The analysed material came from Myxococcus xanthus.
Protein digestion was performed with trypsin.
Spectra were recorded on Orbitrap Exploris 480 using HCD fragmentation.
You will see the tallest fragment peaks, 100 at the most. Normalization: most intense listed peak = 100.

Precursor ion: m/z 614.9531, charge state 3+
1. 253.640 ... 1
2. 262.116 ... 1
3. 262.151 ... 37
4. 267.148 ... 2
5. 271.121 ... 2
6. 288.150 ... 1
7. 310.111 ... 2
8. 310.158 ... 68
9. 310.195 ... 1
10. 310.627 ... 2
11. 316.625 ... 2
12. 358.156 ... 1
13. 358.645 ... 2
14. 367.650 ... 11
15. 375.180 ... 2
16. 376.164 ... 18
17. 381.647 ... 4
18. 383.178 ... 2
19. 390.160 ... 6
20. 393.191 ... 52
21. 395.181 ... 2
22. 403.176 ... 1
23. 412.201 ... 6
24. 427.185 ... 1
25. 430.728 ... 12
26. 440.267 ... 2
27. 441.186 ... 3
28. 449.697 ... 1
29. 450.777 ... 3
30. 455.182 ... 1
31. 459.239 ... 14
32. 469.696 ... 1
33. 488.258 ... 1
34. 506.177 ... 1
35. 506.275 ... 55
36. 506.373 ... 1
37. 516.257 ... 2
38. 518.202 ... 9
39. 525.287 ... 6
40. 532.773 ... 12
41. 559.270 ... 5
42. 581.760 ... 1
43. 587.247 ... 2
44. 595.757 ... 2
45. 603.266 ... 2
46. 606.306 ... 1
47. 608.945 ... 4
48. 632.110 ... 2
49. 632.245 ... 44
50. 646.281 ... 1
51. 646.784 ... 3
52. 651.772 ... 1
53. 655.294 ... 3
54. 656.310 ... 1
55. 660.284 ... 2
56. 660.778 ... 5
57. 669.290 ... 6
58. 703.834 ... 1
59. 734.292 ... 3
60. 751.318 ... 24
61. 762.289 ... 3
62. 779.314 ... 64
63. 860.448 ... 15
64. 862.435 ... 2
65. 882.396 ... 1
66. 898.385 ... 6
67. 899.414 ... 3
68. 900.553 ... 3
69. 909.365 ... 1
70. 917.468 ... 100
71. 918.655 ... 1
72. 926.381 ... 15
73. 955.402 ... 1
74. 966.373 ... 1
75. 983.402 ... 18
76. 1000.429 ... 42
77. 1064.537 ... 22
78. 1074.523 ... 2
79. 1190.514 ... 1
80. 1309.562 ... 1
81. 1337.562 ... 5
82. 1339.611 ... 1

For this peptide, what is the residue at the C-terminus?
Arginine, symbol R.

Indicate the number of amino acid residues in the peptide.
13 residues long.

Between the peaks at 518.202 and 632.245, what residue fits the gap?
The observed gap, 114.043, agrees with the residue mass of asparagine (N), 114.043.

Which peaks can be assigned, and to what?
{"262.151": "y2", "393.191": "y3", "506.275": "y4", "253.640": "y4 2+", "860.448": "y5", "430.728": "y5 2+", "917.468": "y6", "459.239": "y6 2+", "1064.537": "y7", "532.773": "y7 2+", "606.306": "y8 2+", "288.150": "b2", "403.176": "b3", "518.202": "b4", "632.245": "b5", "316.625": "b5 2+", "779.314": "b6", "390.160": "b6 2+", "926.381": "b7", "983.402": "b8", "669.290": "b9 2+", "376.164": "y3-NH3", "271.121": "b2-NH3", "762.289": "b6-NH3", "381.647": "b6-NH3 2+", "455.182": "b7-NH3 2+", "966.373": "b8-NH3", "660.284": "b9-H2O 2+", "660.778": "b9-NH3 2+", "375.180": "a3", "751.318": "a6", "898.385": "a7", "955.402": "a8", "608.945": "prec-H2O 3+", "412.201": "internal GK[+226.0776]", "525.287": "internal GK[+226.0776]L", "559.270": "internal FGK[+226.0776]"}

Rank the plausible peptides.
MRDDNFFGK[+226.0776]LMSR
Est. probability: 0.90